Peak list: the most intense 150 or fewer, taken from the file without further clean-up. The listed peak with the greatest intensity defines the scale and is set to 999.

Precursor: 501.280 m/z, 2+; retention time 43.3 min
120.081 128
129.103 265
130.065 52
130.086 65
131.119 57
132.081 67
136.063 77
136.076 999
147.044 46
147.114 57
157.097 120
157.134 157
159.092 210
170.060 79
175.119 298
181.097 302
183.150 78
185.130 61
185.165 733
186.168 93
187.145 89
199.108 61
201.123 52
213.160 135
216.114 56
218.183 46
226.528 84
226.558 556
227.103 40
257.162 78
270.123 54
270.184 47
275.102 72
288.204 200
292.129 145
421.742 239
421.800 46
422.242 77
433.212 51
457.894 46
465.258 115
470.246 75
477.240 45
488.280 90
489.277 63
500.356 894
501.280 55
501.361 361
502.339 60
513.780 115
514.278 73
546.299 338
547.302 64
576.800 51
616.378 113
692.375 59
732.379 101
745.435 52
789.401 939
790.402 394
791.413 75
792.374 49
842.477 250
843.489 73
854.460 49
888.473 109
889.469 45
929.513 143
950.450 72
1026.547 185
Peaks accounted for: y1 +R (175.12), y4 +SVQ (489.28), y5 +G (546.30), y6 +W (732.38), y7 +G (789.40), y8 +V (888.47), b2 +LV (213.16), b3 +G (270.18), a2 (185.17), prec 2+ (501.28), W immonium (159.09), a2 13C (186.17), y5 13C (547.30), y7 13C (790.40), y8 13C (889.47)
Ranked matches:
1. LVGWGSVQR [high]
Mods: none
Chemical formula: C45H72N14O12
Bond coverage: 6 of 8
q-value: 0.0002
Precursor neutral mass: 1000.545 Da
Order not fixed by the main ion series: S6-Q8
Further peaks fit a co-eluting peptide: YQWPSPEKAEIR (3+, m/z 501.92): y2 (288.20), b2 (292.13), y4 (488.28), y5 (616.38), y7 (842.48), y8 (929.51)

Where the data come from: The sample was prepared from Fomitopsis pinicola. Enzyme used for proteolysis: trypsin. The instrument in this experiment was Orbitrap Exploris 480.